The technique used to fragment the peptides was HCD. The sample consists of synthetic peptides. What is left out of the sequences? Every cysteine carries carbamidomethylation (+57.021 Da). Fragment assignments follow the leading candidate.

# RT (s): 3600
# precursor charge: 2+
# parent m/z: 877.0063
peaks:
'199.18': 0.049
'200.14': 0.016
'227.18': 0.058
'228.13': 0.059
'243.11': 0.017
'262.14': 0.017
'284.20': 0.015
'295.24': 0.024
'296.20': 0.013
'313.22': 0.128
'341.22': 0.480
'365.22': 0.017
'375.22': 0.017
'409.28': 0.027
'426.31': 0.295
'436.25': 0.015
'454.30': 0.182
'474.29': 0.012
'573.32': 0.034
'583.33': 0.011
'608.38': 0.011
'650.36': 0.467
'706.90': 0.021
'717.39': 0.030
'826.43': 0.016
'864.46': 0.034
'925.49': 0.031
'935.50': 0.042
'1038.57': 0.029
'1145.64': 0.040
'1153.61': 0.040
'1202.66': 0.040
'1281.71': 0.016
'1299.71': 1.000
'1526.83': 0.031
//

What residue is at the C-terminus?
The residue is lysine (K).

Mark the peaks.
262.14,y2
375.22,y3
474.29,y4
717.39,y6
864.46,y7
935.50,y8
1145.64,y10
573.32,y10++
1202.66,y11
1299.71,y12
650.36,y12++
706.90,y13++
1526.83,y15
227.18,b2
284.20,b3
341.22,b4
454.30,b5
608.38,b7
199.18,a2
313.22,a4
426.31,a5
228.13,internal LGG
365.22,internal IPGP
583.33,internal PGPIAF

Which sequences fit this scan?
ILGGIPGPIAFGWVIDK - 0.99

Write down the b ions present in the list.
b2, b3, b4, b5 and b7.

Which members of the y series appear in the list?
y2, y3, y4, y6, y7, y8, y10, y11, y12, y13 and y15.